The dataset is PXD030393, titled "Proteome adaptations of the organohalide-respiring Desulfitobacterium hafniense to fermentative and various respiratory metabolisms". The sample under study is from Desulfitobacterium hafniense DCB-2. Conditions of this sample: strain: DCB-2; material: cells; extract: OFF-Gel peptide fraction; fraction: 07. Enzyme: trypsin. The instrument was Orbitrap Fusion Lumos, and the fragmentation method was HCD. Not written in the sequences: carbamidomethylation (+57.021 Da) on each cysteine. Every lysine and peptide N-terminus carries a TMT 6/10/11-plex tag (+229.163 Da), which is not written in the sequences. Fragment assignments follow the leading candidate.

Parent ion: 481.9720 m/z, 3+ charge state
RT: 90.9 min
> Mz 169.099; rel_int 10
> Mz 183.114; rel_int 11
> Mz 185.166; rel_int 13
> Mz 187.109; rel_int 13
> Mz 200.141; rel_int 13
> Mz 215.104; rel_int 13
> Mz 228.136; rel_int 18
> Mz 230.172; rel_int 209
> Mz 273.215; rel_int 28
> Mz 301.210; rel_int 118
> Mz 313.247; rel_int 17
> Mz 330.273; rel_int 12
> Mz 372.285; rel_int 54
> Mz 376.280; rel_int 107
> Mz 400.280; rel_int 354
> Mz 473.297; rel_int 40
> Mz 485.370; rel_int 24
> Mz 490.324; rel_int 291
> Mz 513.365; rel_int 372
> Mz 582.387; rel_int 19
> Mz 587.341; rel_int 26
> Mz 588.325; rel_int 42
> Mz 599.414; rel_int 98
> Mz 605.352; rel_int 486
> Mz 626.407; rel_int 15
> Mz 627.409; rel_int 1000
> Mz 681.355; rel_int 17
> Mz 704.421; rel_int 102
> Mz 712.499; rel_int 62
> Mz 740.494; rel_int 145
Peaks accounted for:
376.280: y1 +K
490.324: y2 +N
605.352: y3 +D
704.421: y4 +V
301.210: b1 +A
400.280: b2 +V
513.365: b3 +L
627.409: b4 +N
740.494: b5 +I
473.297: y2-NH3
587.341: y3-H2O
588.325: y3-NH3
273.215: a1
372.285: a2
485.370: a3
599.414: a4
712.499: a5
187.109: internal VD-CO
200.141: internal LN-CO
215.104: internal VD
228.136: internal LN
230.172: tag ion
Interpretation: AVLNIVDNK
Assignment confidence: 0.99
Could also be: none
Precursor error: +5.5 ppm; Intensity explained: 97%; Bonds covered: 8 of 8; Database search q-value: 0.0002; Source protein: Formate--tetrahydrofolate ligase 1 (fhs1, Q251P8); Residues: 422-430